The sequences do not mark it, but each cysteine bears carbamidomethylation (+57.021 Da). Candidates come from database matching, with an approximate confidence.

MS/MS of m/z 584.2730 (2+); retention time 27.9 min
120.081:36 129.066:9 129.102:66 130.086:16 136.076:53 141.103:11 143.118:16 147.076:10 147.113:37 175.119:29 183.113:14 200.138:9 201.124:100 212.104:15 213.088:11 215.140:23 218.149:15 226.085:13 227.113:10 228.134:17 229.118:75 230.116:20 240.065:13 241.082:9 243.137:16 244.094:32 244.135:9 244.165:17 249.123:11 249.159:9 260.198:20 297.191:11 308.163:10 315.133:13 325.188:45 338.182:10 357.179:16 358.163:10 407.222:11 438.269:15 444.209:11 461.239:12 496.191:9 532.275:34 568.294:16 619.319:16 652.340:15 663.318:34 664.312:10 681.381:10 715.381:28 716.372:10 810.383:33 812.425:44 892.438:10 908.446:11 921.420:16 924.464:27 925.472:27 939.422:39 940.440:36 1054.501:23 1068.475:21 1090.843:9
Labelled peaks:
120.08 immonium F
129.10 y_1-H2O+
130.09 y_1-NH3+
147.11 y_1+
200.14 y_2-H2O+
201.12 a_2+
218.15 y_2+
229.12 b_2+
315.13 internal-ANE
358.16 b_3+
444.21 y_4-NH3+
461.24 y_4+
532.28 y_5+
663.32 y_6+
810.38 y_7+
921.42 y_8-H2O+
939.42 y_8+
1068.48 y_9+
ID: VEEFMANEAK (0.99)
PTMs: none
Formula: C50H78N12O18S
Calculated mass: 1166.5278 Da
Explained intensity: 42%
Bond coverage: 8 of 9
Precursor neutral mass: 1166.531 Da
Residues the ladder does not order: N7-E8

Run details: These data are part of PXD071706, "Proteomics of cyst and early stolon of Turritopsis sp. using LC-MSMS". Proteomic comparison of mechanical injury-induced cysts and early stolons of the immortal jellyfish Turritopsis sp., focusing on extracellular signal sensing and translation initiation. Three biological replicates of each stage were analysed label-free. Protease used: trypsin. MS/MS on LTQ Orbitrap, fragmentation by HCD.